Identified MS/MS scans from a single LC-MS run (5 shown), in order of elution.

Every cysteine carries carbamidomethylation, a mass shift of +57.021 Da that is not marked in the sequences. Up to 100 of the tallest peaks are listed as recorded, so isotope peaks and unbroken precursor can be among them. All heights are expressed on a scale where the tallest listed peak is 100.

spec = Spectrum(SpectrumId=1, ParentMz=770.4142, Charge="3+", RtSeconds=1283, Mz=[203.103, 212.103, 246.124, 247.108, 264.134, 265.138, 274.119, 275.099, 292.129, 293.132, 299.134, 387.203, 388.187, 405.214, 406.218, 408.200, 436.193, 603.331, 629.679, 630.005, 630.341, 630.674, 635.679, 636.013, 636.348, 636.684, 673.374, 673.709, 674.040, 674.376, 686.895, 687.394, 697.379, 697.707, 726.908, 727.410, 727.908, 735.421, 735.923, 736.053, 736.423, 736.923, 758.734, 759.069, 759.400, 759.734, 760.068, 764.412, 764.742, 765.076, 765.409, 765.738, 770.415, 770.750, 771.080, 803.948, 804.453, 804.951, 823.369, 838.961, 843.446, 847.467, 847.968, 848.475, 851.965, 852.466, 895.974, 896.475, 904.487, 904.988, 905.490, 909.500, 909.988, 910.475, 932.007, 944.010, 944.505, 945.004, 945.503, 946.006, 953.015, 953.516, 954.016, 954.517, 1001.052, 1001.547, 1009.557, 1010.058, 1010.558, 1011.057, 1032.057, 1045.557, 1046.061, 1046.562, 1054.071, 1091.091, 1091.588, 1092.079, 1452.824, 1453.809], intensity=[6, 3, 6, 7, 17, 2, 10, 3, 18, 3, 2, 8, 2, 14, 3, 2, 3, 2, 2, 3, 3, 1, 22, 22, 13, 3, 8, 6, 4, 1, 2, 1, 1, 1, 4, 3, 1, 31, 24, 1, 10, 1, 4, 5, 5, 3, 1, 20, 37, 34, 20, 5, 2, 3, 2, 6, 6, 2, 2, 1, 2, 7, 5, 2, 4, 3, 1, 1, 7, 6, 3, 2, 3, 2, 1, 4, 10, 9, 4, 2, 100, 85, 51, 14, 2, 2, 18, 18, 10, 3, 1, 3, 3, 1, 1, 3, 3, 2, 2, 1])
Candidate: QYLPNSHPPTVVRRPNLHPS, very likely
PTMs: none
Fragment annotation: y2 at 203.103, y12++ at 686.895, y13++ at 735.421, y14++ at 803.948, y15++ at 847.467, y16++ at 904.487, y17++ at 953.015, y17+++ at 635.679, y18++ at 1009.557, y18+++ at 673.374, y19++ at 1091.091, b2 at 292.129, b3 at 405.214, b18++ at 1054.071, y13-NH3++ at 726.908, y15-NH3++ at 838.961, y16-NH3++ at 895.974, y17-H2O++ at 944.010, y17-NH3++ at 944.505, y18-NH3++ at 1001.052, b2-H2O at 274.119, b2-NH3 at 275.099, b3-H2O at 387.203, b3-NH3 at 388.187, b7-NH3 at 823.369, b18-NH3++ at 1045.557, a2 at 264.134, precursor-H2O+++ at 764.412, precursor-NH3+++ at 764.742, precursor+++ at 770.415, PN internal at 212.103, PNS internal at 299.134, PNSH internal at 436.193, a2 isotope at 265.138, b2 isotope at 293.132, b3 isotope at 406.218, y17+++ isotope at 636.013, y17+++ 2nd isotope at 636.348, y17+++ 3rd isotope at 636.684, y18+++ isotope at 673.709, y18+++ 2nd isotope at 674.040, y18+++ 3rd isotope at 674.376, y12++ isotope at 687.394, y13-NH3++ isotope at 727.410, y13-NH3++ 2nd isotope at 727.908, y13++ isotope at 735.923, y13++ 2nd isotope at 736.423, y13++ 3rd isotope at 736.923, precursor-NH3+++ isotope at 765.076, precursor-NH3+++ 2nd isotope at 765.409, precursor-NH3+++ 3rd isotope at 765.738, precursor+++ isotope at 770.750, precursor+++ 2nd isotope at 771.080, y14++ isotope at 804.453, y14++ 2nd isotope at 804.951, y15++ isotope at 847.968, y15++ 2nd isotope at 848.475, y16-NH3++ isotope at 896.475, y16++ isotope at 904.988, y16++ 2nd isotope at 905.490, y17-NH3++ isotope at 945.004, y17-NH3++ 2nd isotope at 945.503, y17-NH3++ 3rd isotope at 946.006, y17++ isotope at 953.516, y17++ 2nd isotope at 954.016, y17++ 3rd isotope at 954.517, y18-NH3++ isotope at 1001.547, y18++ isotope at 1010.058, y18++ 2nd isotope at 1010.558, y18++ 3rd isotope at 1011.057, b18-NH3++ isotope at 1046.061, b18-NH3++ 2nd isotope at 1046.562, y19++ isotope at 1091.588

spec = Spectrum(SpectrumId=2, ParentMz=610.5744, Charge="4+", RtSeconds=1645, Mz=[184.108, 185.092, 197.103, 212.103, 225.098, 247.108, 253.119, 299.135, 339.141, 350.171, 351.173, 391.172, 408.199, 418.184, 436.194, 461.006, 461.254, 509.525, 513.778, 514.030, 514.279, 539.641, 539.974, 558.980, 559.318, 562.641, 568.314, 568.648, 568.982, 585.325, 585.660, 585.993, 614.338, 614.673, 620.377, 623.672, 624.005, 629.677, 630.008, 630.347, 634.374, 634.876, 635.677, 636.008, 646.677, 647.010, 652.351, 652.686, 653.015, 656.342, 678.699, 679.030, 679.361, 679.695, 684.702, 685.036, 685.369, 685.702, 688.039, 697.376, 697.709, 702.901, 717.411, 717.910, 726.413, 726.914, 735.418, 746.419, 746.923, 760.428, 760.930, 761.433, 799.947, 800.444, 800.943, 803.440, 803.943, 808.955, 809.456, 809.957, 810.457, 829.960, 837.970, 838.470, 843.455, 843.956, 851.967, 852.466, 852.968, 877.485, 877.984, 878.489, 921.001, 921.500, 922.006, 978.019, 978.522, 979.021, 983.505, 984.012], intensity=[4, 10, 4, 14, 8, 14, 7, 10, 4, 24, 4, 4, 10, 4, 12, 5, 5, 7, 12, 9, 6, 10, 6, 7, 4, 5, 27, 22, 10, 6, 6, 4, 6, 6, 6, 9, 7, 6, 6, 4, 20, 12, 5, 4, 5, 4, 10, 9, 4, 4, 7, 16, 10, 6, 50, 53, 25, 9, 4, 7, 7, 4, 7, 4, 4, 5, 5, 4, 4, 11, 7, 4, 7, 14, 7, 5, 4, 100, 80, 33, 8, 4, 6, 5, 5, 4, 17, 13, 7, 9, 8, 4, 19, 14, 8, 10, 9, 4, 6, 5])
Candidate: (pyro)-QYLPNSHPPTVVRRPNLHPSF, very likely
PTMs: cyclisation to pyroglutamate on the N-terminus
Fragment annotation: y2 at 253.119, y3 at 350.171, y13++ at 760.428, y14++ at 808.955, y14+++ at 539.641, y15++ at 877.485, y15+++ at 585.325, y16++ at 921.001, y16+++ at 614.338, y17++ at 978.019, y17+++ at 652.351, y18+++ at 684.702, y18++++ at 513.778, b18+++ at 697.376, y12-H2O++ at 702.901, y14-H2O++ at 799.947, y14-NH3++ at 800.444, a2 at 247.108, PN-CO internal at 184.108, PS internal at 185.092, SH-CO internal at 197.103, PN internal at 212.103, SH internal at 225.098, PNS internal at 299.135, NSH internal at 339.141, PNSH internal at 436.194, y3 isotope at 351.173, y18++++ isotope at 514.030, y18++++ 2nd isotope at 514.279, y14+++ isotope at 539.974, y15+++ isotope at 585.660, y15+++ 2nd isotope at 585.993, y16+++ isotope at 614.673, y17+++ isotope at 652.686, y17+++ 2nd isotope at 653.015, y18+++ isotope at 685.036, y18+++ 2nd isotope at 685.369, y18+++ 3rd isotope at 685.702, b18+++ isotope at 697.709, y13++ isotope at 760.930, y13++ 2nd isotope at 761.433, y14-NH3++ isotope at 800.943, y14++ isotope at 809.456, y14++ 2nd isotope at 809.957, y14++ 3rd isotope at 810.457, y15++ isotope at 877.984, y15++ 2nd isotope at 878.489, y16++ isotope at 921.500, y16++ 2nd isotope at 922.006, y17++ isotope at 978.522, y17++ 2nd isotope at 979.021

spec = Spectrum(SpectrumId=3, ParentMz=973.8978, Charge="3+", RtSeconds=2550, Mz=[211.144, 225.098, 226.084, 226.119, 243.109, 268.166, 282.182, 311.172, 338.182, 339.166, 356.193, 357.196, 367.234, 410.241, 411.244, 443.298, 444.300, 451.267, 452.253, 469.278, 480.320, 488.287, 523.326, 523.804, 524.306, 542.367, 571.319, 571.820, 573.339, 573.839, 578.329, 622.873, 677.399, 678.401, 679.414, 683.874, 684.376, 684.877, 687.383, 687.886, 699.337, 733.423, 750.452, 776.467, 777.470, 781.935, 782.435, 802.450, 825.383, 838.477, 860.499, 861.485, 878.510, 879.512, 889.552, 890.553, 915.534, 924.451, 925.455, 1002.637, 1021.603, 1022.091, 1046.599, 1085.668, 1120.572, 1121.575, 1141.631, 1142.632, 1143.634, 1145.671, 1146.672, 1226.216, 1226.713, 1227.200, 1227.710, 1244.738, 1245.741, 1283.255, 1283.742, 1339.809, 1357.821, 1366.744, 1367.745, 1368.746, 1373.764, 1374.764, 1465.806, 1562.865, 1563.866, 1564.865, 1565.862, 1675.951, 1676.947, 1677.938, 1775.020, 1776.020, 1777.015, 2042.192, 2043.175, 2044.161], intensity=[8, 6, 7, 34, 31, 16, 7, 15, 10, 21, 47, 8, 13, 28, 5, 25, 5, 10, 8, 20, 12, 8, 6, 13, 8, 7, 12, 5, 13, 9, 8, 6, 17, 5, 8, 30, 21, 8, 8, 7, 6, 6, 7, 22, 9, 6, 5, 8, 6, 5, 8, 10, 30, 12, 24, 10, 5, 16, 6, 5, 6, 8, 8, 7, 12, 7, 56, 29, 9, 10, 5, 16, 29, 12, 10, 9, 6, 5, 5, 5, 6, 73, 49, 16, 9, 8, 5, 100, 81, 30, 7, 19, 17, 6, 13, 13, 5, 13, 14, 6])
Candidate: QNILPLAQPAVVLPVPQPEIMEVPKAK, near certain
PTMs: none
Fragment annotation: y4 at 443.298, y5 at 542.367, y7 at 802.450, y8 at 915.534, y10 at 1141.631, y10++ at 571.319, y12 at 1366.744, y12++ at 683.874, y13 at 1465.806, y14 at 1562.865, y14++ at 781.935, y15 at 1675.951, y15++ at 838.477, y16 at 1775.020, y19 at 2042.192, y23++ at 1226.216, b2 at 243.109, b3 at 356.193, b4 at 469.278, b6 at 679.414, b7 at 750.452, b8 at 878.510, b10 at 1046.599, b11 at 1145.671, b12 at 1244.738, b13 at 1357.821, b2-H2O at 225.098, b2-NH3 at 226.084, b3-H2O at 338.182, b3-NH3 at 339.166, b4-H2O at 451.267, b4-NH3 at 452.253, b7-NH3 at 733.423, b8-H2O at 860.499, b8-NH3 at 861.485, b13-H2O at 1339.809, LP internal at 211.144, QP internal at 226.119, PAV internal at 268.166, PLA internal at 282.182, PAVV internal at 367.234, PLAQ internal at 410.241, PAVVL internal at 480.320, PLAQPA internal at 578.329, PEIMEV internal at 699.337, b3 isotope at 357.196, PLAQ internal isotope at 411.244, y4 isotope at 444.300, y10++ isotope at 571.820, y12++ isotope at 684.376, y12++ 2nd isotope at 684.877, y14++ isotope at 782.435, b8 isotope at 879.512, y10 isotope at 1142.632, y10 2nd isotope at 1143.634, b11 isotope at 1146.672, y23++ isotope at 1226.713, b12 isotope at 1245.741, y12 isotope at 1367.745, y12 2nd isotope at 1368.746, y14 isotope at 1563.866, y14 2nd isotope at 1564.865, y14 3rd isotope at 1565.862, y15 isotope at 1676.947, y15 2nd isotope at 1677.938, y16 isotope at 1776.020, y16 2nd isotope at 1777.015

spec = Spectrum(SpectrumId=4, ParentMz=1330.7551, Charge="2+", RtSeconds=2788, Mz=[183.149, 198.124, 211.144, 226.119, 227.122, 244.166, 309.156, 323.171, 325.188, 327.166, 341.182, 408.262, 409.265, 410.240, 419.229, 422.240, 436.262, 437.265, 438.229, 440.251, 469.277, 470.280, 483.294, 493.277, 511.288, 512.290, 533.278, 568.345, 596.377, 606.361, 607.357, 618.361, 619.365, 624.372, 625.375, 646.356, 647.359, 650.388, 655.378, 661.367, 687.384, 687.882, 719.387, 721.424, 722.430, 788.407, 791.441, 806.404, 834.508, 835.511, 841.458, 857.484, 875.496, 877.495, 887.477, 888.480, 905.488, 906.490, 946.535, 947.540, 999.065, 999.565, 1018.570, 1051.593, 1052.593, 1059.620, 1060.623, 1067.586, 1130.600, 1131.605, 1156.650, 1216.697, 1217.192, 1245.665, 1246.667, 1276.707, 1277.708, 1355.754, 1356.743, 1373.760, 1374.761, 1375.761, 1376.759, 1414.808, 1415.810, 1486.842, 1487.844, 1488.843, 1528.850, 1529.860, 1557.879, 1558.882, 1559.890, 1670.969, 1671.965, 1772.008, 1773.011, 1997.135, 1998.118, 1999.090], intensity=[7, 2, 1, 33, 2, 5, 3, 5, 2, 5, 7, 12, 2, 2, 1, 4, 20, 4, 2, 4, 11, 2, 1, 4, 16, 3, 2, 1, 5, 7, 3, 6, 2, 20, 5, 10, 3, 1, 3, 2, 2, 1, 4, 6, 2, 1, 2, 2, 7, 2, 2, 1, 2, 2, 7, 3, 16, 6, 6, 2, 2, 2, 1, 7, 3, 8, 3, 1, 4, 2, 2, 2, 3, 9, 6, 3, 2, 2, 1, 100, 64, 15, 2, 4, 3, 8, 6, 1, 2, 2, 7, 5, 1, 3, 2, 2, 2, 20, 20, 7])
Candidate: QVPQPIPQTLALPPQPLWSVPQPK at M+1, very likely
PTMs: none
Fragment annotation: y2 at 244.166, y4 at 469.277, y5 at 568.345, y6 at 655.378, y7 at 841.458, y9 at 1051.593, y11 at 1276.707, y12 at 1373.760, y12++ at 687.384, y13 at 1486.842, y14 at 1557.879, y15 at 1670.969, y16 at 1772.008, y18 at 1997.135, y18++ at 999.065, y22++ at 1216.697, b3 at 325.188, y12-H2O at 1355.754, b6-NH3 at 646.356, PI-CO internal at 183.149, PQ-CO internal at 198.124, PI internal at 211.144, PQ internal at 226.119, PQT-H2O internal at 309.156, PQP internal at 323.171, PQT internal at 327.166, VPQP internal at 422.240, IPQT internal at 440.251, PQTLA internal at 511.288, PQTLAL internal at 624.372, PIPQTL internal at 650.388, PQPIPQ internal at 661.367, PPQPLW internal at 719.387, PQ internal isotope at 227.122, y4 isotope at 470.280, PQTLA internal isotope at 512.290, PQTLAL internal isotope at 625.375, b6-NH3 isotope at 647.359, y12++ isotope at 687.882, y18++ isotope at 999.565, y9 isotope at 1052.593, y22++ isotope at 1217.192, y11 isotope at 1277.708, y12 isotope at 1374.761, y12 2nd isotope at 1375.761, y12 3rd isotope at 1376.759, y13 isotope at 1487.844, y13 2nd isotope at 1488.843, y14 isotope at 1558.882, y14 2nd isotope at 1559.890, y15 isotope at 1671.965, y16 isotope at 1773.011

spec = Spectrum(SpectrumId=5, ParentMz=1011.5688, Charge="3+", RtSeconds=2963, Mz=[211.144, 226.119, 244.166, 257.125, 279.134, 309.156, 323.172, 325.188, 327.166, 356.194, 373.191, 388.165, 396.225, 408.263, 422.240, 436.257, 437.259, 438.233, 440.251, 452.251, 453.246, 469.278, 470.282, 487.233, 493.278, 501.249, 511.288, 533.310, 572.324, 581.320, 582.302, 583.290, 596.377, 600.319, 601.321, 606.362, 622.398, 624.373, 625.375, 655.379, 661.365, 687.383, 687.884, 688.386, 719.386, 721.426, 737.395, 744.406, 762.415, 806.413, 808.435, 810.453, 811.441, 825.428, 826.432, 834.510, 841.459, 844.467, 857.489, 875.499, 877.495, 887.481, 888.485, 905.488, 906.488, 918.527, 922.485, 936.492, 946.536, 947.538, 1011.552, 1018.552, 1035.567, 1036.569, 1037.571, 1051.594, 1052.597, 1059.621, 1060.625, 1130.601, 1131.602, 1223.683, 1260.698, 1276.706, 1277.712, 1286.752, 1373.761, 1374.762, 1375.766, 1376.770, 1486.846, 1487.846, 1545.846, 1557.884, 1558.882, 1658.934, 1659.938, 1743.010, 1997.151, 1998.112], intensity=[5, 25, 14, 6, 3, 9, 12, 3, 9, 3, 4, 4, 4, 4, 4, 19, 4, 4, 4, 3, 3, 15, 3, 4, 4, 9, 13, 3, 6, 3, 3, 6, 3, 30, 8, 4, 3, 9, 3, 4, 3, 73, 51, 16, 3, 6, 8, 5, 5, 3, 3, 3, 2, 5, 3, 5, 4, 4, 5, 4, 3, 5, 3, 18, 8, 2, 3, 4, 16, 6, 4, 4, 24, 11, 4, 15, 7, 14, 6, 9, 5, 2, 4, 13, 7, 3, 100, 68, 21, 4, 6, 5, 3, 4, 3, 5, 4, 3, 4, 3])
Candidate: LMQQVPQPIPQTLALPPQPLWSVPQPK at M+1, very likely
PTMs: none
Fragment annotation: y2 at 244.166, y4 at 469.278, y6 at 655.379, y7 at 841.459, y9 at 1051.594, y11 at 1276.706, y12 at 1373.761, y12++ at 687.383, y13 at 1486.846, y14 at 1557.884, b3 at 373.191, b4 at 501.249, b5 at 600.319, b7 at 825.428, b8 at 922.485, b9 at 1035.567, b14 at 1545.846, b15 at 1658.934, y4-NH3 at 452.251, y10-H2O++ at 581.320, b5-H2O at 582.302, b5-NH3 at 583.290, a5 at 572.324, PI internal at 211.144, PQ internal at 226.119, QQ internal at 257.125, PQT-H2O internal at 309.156, PQP internal at 323.172, QVP internal at 325.188, PQT internal at 327.166, QQV internal at 356.194, MQQ internal at 388.165, VPQP internal at 422.240, PQPI internal at 436.257, IPQT internal at 440.251, QQVP internal at 453.246, MQQV internal at 487.233, PQTLA internal at 511.288, PQPIP internal at 533.310, PQTLAL internal at 624.373, PQPIPQ internal at 661.365, PPQPLW internal at 719.386, PQPI internal isotope at 437.259, y4 isotope at 470.282, b5 isotope at 601.321, PQTLAL internal isotope at 625.375, y12++ isotope at 687.884, y12++ 2nd isotope at 688.386, b7 isotope at 826.432, b9 isotope at 1036.569, b9 2nd isotope at 1037.571, y9 isotope at 1052.597, y11 isotope at 1277.712, y12 isotope at 1374.762, y12 2nd isotope at 1375.766, y12 3rd isotope at 1376.770, y13 isotope at 1487.846, y14 isotope at 1558.882, b15 isotope at 1659.938

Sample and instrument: The material is from Homo sapiens. The spectra were recorded with HCD fragmentation.